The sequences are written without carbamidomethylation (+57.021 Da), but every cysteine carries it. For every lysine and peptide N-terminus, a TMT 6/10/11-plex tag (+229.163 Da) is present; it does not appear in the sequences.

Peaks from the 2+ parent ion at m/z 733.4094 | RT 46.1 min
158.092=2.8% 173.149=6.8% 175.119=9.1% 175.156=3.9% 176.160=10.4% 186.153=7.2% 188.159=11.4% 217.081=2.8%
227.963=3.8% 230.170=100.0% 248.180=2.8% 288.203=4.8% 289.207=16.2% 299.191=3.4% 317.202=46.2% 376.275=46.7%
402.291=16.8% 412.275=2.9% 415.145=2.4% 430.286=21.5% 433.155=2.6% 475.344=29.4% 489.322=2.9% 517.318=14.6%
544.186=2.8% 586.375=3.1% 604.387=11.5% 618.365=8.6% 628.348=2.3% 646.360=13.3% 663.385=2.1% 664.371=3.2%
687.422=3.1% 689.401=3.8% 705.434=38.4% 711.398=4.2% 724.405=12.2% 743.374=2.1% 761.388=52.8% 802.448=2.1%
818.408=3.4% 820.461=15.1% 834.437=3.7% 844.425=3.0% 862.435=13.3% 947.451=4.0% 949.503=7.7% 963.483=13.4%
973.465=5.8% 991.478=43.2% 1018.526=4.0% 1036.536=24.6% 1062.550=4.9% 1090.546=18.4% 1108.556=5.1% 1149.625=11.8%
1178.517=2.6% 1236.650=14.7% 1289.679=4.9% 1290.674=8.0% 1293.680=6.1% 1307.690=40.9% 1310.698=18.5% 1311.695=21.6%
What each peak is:
* 376.275 = y1
* 475.344 = y2
* 604.387 = y3
* 705.434 = y4
* 820.461 = y5
* 949.503 = y6
* 1036.536 = y7
* 1149.625 = y8
* 317.202 = b1
* 430.286 = b2
* 517.318 = b3
* 646.360 = b4
* 761.388 = b5
* 862.435 = b6
* 991.478 = b7
* 1090.546 = b8
* 586.375 = y3-H2O
* 687.422 = y4-H2O
* 802.448 = y5-H2O
* 1018.526 = y7-H2O
* 412.275 = b2-H2O
* 628.348 = b4-H2O
* 743.374 = b5-H2O
* 844.425 = b6-H2O
* 973.465 = b7-H2O
* 289.207 = a1
* 402.291 = a2
* 489.322 = a3
* 618.365 = a4
* 834.437 = a6
* 963.483 = a7
* 1062.550 = a8
* 724.405 = precursor-H2O 2+
* 217.081 = internal SE
* 433.155 = internal SEDT
* 230.170 = whole tag
Proposed sequence: SISEDTEVK 99%
Modified residues: only the fixed ones | Mass error: -2.4 ppm | Share of listed intensity explained: 74% | Bond coverage: 8 of 8 | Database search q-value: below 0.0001 | Organism: Drosophila melanogaster | Precursor neutral mass: 1464.804 Da

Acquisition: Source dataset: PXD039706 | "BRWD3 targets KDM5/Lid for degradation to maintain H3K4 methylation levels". Species of origin: Drosophila melanogaster. Sample details: material: embryos; time: 18-24 h after egg laying; extract: anti-HA immunoprecipitation; mixed conditions: BRWD3-HA IP and Oregon-R control IP, 3 replicates each. The sample was digested using trypsin. The measurements used Orbitrap Fusion as the mass spectrometer and HCD for fragmentation.